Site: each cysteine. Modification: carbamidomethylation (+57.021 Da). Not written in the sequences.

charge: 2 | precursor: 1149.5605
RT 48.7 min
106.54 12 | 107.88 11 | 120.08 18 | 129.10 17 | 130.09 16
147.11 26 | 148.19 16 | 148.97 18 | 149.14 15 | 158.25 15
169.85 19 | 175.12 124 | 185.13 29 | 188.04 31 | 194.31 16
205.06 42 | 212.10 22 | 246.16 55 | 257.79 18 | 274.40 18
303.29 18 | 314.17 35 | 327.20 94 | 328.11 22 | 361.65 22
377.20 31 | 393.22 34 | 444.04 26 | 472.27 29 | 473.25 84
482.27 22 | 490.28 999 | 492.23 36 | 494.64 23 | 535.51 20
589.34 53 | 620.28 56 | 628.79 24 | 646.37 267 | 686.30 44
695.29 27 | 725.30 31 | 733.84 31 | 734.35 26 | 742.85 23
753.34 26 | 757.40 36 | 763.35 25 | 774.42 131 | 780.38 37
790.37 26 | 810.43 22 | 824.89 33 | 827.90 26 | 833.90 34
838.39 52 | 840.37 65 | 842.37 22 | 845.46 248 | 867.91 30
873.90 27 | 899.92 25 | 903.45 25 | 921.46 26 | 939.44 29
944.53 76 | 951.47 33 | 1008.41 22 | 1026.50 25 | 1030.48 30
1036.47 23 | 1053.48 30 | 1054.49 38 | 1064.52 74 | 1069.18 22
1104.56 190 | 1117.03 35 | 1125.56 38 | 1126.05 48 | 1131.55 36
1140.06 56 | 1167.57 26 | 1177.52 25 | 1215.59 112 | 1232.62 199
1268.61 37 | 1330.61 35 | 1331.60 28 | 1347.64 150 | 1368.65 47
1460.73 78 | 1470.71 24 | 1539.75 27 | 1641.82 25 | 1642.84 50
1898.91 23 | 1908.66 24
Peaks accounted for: no assignments
Ranked matches: no peptide assigned
Observed mass: 2297.106 Da

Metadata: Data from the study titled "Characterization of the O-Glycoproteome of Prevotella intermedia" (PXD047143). Sample species: Prevotella intermedia ATCC 25611 = DSM 20706. Sample details: strain: ATCC 25611. For digestion, trypsin was used. The instrument in this experiment was Orbitrap Fusion Lumos.